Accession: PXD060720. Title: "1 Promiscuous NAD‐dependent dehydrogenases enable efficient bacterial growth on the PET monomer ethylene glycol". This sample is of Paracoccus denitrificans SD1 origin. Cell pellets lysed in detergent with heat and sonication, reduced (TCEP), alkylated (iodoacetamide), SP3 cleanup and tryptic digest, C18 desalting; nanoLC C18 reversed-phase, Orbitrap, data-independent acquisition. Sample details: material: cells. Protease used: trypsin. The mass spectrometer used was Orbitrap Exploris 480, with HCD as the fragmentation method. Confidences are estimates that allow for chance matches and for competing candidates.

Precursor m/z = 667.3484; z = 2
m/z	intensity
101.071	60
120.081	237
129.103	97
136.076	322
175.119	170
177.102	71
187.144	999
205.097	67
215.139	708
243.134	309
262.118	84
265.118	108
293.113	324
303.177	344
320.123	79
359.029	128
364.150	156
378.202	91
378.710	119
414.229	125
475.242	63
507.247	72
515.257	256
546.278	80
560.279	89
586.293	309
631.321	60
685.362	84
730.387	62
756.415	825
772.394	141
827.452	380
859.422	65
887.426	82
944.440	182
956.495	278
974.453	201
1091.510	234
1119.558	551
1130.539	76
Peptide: TIYEAPLAYHR
Confidence in the match: 0.99
Elemental formula: C62H92N16O17
Calculated mass: 1332.6826 Da
Mass error: -0.3 ppm
Matched intensity: 63%
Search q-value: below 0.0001
Protein: CTP synthase (pyrG, A1B8D4)
Species: Paracoccus denitrificans
Neutral mass: 1332.682 Da
Order not shown by the fragments: T1-I2, P6-L7, Y9-H10
Fragment annotation: 136.076 (Y immonium), 175.119 (y(1)), 187.144 (a(2)), 215.139 (b(2)), 265.118 (internal YE-CO), 293.113 (internal YE), 364.150 (internal YEA), 378.202 (b(3)), 378.710 (y(6)++), 414.229 (y(7)++), 475.242 (y(3)), 507.247 (b(4)), 546.278 (y(4)), 560.279 (y(9)++), 756.415 (y(6)), 827.452 (y(7)), 956.495 (y(8)), 1119.558 (y(9))
Looks chimeric with: LEFGDSVAPDQR [z=2] - 243.134 (b(2)), 303.177 (y(2)), 515.257 (y(4)), 586.293 (y(5)), 685.362 (y(6)), 772.394 (y(7)), 887.426 (y(8)), 944.440 (y(9)), 1091.510 (y(10))